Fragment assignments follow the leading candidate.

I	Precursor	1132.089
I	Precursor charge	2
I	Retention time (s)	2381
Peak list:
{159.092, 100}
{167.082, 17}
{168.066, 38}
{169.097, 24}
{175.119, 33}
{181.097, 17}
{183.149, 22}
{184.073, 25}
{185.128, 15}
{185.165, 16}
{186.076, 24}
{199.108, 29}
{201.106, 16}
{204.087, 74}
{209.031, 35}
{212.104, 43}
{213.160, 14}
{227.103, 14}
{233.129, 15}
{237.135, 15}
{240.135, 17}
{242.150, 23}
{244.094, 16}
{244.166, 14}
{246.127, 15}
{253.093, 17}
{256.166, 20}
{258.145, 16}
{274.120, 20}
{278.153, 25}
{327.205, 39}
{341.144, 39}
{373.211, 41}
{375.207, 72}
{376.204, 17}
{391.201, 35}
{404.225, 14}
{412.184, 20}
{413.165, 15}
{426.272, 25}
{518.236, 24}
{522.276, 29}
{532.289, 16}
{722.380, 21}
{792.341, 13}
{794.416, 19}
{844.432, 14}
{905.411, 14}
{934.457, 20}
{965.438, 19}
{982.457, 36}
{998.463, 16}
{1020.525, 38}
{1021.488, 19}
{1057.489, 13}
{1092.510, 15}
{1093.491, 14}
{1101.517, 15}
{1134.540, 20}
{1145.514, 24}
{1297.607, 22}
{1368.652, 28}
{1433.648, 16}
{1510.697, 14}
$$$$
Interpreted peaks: y3 = 404.225, y4 = 532.289, y6 = 794.416, y8 = 1020.525, y9 = 1134.540, y10 = 1297.607, y11 = 1368.652, b2 = 185.128, b3 = 256.166, b4 = 327.205, b5 = 426.272, int. AAV = 242.150, int. NPE = 341.144, int. YVQ = 391.201, Imm-W = 159.092
Top candidate: ALAAVVELQAYNPEYVQAWK (almost certain, 99%)
Molecular formula: C106H159N25O30 | Intensity explained: 29% | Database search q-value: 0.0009 | Protein: Probable arginine--tRNA ligase, cytoplasmic (M513_11601, A0A085LRB1) | Species: Trichuris suis

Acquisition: Organism of origin: Trichuris suis. The proteins were cleaved with trypsin. Spectra from Q Exactive.